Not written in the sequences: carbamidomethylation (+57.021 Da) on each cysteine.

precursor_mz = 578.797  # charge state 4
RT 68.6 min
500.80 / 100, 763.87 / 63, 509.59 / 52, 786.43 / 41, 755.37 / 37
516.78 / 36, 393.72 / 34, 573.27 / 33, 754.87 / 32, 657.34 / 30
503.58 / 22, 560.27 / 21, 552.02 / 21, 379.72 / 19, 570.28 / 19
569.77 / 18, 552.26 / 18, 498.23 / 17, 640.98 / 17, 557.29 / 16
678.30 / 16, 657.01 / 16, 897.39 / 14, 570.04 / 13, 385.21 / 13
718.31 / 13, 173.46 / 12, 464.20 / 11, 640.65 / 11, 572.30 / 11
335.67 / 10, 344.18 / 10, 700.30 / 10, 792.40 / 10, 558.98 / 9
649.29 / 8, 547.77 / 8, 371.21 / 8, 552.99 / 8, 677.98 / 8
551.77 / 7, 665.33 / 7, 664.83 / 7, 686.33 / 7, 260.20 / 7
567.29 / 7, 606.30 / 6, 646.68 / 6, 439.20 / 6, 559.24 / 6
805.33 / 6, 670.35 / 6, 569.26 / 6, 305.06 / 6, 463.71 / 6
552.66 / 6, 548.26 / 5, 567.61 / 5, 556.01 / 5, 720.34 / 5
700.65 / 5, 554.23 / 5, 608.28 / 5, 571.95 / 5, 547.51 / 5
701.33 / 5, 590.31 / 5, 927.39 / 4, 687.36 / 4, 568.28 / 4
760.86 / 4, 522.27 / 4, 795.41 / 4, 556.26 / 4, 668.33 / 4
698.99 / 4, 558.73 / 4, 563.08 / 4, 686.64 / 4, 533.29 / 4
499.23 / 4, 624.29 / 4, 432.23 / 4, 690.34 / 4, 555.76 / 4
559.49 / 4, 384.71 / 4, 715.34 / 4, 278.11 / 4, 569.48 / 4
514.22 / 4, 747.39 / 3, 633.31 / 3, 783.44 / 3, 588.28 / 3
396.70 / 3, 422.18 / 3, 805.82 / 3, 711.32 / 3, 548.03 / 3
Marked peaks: b6-NH3++ = 335.67; b6++ = 344.18; b7-H2O++ = 384.71; b7-NH3++ = 385.21; b7++ = 393.72; y14+++ = 509.59; b4 = 533.29; b5-H2O = 572.30; b5-NH3 = 573.27; b5 = 590.31; y12++ = 664.83; y12++ M+1 = 665.33; y19+++ = 686.33; b6 = 687.36; y6 = 690.34; y13++ = 715.34; y14-H2O++ = 754.87; y14-NH3++ = 755.37; y14++ = 763.87; b7 = 786.43
Proposed peptides:
1. VRYNGPVPTPRPGACIDSEAR (confidence 65%)
Measured neutral mass: 2311.159 Da

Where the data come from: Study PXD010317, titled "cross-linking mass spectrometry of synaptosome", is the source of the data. The sample is from Mus musculus. The peptides result from digestion with trypsin. Recorded with CID fragmentation (instrument: LTQ Orbitrap Elite).